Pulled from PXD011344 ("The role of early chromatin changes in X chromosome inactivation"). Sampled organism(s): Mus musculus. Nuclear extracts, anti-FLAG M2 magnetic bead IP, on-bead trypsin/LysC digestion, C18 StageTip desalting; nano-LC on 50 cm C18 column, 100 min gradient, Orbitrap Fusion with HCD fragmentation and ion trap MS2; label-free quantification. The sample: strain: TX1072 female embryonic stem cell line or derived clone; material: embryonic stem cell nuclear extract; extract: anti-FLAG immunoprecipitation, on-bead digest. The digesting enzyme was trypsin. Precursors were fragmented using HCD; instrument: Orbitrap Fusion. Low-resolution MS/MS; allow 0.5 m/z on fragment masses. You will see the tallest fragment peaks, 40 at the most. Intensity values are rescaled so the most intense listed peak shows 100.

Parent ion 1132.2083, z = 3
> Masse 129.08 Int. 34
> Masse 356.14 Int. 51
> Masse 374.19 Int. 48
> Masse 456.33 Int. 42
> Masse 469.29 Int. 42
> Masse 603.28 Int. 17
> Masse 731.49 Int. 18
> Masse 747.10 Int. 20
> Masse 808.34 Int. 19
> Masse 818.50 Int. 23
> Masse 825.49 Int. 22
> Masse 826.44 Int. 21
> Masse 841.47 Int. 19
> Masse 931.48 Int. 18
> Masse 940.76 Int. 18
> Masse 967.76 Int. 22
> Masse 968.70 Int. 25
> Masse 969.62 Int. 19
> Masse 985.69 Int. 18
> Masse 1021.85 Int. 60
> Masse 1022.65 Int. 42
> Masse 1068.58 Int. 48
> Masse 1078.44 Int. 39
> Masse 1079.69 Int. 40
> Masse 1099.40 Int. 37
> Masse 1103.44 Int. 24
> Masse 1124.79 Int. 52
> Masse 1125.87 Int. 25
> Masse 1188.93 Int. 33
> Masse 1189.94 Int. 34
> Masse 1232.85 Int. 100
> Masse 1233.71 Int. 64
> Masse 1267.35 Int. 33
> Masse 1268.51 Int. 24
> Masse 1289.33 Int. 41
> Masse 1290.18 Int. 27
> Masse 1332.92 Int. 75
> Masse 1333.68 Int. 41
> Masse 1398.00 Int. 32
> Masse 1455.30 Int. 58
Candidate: GSQTIDESLSELAEQMTIEESSSKDNEPIVK [probable]
Modified residues: none | Precursor error: +1.5 ppm | Intensity explained: 43% | Bond coverage: 8 of 30 | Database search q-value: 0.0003 | Protein match: Cyclin-dependent kinase 17 (Cdk17, Q8K0D0) | Location: 14-44 | Protein's organism: Mus musculus | Precursor neutral mass: 3393.603 Da
Ion assignments:
y1-H2O: 129.08
b4-H2O: 356.14
b4: 374.19
y4: 456.33
b5-H2O: 469.29
y16(3+): 603.28
b7 or y13(2+): 731.49
b8: 818.50
b9: 931.48
b18(2+): 967.76
y20(2+): 1124.79
y21(2+): 1188.93
y22(2+): 1232.85
y23(2+): 1289.33
y24(2+) or y12: 1332.92